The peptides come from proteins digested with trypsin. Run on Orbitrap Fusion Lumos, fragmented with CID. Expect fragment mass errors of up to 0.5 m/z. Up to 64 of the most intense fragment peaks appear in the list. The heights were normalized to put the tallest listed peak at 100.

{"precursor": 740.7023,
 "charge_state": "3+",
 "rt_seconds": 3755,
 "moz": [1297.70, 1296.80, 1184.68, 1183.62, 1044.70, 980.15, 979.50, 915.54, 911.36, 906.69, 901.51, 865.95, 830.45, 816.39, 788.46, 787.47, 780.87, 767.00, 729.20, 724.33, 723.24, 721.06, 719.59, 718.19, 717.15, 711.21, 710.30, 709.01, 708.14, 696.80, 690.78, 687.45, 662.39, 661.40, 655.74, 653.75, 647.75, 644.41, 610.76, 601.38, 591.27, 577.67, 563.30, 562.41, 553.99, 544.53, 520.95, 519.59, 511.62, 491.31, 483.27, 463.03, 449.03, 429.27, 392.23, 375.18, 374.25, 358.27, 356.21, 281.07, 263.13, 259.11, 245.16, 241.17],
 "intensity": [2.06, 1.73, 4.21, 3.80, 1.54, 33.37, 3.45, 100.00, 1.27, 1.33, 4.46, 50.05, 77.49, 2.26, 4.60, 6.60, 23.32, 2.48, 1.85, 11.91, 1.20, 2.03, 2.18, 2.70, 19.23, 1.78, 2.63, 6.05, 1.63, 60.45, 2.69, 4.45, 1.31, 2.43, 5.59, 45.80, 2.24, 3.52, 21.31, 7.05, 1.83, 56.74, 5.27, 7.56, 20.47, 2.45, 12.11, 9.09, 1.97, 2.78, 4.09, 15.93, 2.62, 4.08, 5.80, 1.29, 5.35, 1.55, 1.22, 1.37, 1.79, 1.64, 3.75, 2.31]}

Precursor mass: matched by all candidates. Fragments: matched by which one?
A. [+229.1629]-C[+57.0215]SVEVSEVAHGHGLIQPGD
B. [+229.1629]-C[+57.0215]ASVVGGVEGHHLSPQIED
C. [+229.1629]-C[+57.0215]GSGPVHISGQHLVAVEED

C

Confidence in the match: 0.99
Matched peaks: 245.16 (y2-H2O) | 374.25 (y3-H2O) | 375.18 (y3-H2O M+1) | 392.23 (y3) | 429.27 (b2-H2O) | 463.03 (b7++) | 491.31 (y4) | 519.59 (b8++) | 553.99 (b9-H2O++ or b14+++) | 562.41 (y5) | 577.67 (b15+++) | 610.76 (b16+++) | 653.75 (b17+++) | 655.74 (b11++) | 661.40 (y6) | 662.39 (y6 M+1) | 696.80 (b18+++) | 717.15 (y13++) | 724.33 (b12++) | 767.00 (y14++) | 780.87 (b13++) | 787.47 (b6) | 865.95 (b15++) | 979.50 (b17++) | 1183.62 (y11) | 1296.80 (y12)